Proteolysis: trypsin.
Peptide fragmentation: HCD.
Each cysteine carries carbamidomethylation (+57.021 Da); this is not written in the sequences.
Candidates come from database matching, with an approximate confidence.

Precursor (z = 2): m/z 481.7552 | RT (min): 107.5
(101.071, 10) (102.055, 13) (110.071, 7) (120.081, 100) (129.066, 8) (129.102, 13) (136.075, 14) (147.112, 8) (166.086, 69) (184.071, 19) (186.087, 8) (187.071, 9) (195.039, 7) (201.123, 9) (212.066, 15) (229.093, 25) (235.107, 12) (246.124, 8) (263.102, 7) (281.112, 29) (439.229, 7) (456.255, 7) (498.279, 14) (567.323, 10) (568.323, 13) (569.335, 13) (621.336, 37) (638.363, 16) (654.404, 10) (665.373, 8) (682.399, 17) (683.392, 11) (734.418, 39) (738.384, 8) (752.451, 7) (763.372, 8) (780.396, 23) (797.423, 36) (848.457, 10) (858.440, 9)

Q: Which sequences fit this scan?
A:
  NNIRIADF (99%)

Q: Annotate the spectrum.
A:
166.086: y1
281.112: y2
621.336: y5
734.418: y6
848.457: y7
229.093: b2
498.279: b4
682.399: b6
797.423: b7
263.102: y2-18
212.066: b2-17
665.373: b6-17
780.396: b7-17
654.404: a6
187.071: int AD
456.255: int RIAD
120.081: Imm-F

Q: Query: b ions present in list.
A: b2, b4, b6 and b7.

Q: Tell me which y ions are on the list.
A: y1, y2, y5, y6 and y7.